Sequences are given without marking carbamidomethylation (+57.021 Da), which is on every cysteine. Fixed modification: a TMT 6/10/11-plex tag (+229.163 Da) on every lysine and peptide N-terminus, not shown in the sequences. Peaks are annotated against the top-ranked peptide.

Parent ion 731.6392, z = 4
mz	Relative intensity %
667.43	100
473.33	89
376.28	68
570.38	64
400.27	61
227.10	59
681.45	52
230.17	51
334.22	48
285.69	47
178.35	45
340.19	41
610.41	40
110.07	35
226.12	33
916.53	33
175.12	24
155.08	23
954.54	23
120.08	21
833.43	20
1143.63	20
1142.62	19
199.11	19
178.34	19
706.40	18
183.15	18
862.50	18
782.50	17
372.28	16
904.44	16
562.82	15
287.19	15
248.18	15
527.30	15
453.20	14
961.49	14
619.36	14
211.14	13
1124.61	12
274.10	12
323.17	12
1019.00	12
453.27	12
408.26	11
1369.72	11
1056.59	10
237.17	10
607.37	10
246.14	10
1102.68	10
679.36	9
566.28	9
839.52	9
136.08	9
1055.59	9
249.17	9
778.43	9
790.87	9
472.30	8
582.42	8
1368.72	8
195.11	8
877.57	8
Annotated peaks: intact tag 230.17, immonium H 110.07, b6 916.53, y1 175.12, immonium F 120.08, b4 706.40, b8^2+ 562.82, b7^2+ 527.30, b3 619.36, b12^2+ 778.43, b2 472.30
Candidate peptides:
- ELFSPLHALNFGIGGDSTQHVLWR, 90%
Mods: only the fixed ones
Elemental formula: C132[13C]4H204N35[15N]O36
Error: -2.3 ppm
Matched intensity: 16%
Cleavages seen: 8 of 23
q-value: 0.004
Source protein: Platelet-activating factor acetylhydrolase IB subunit alpha1 (Pafah1b3, Q61205)
Protein's organism: Mus musculus
Observed mass: 2922.528 Da
Residues whose order the peaks leave open: E1-L2, P5-L6, L9-G12, I13-W23

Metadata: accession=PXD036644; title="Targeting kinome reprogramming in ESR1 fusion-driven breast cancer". The study covers Homo sapiens and Mus musculus. The sample: material: patient-derived xenograft tumor; clinical group: ER-positive breast cancer; fraction: 05. Digestion enzyme: trypsin. Spectra were acquired by HCD fragmentation; the instrument was LTQ Orbitrap.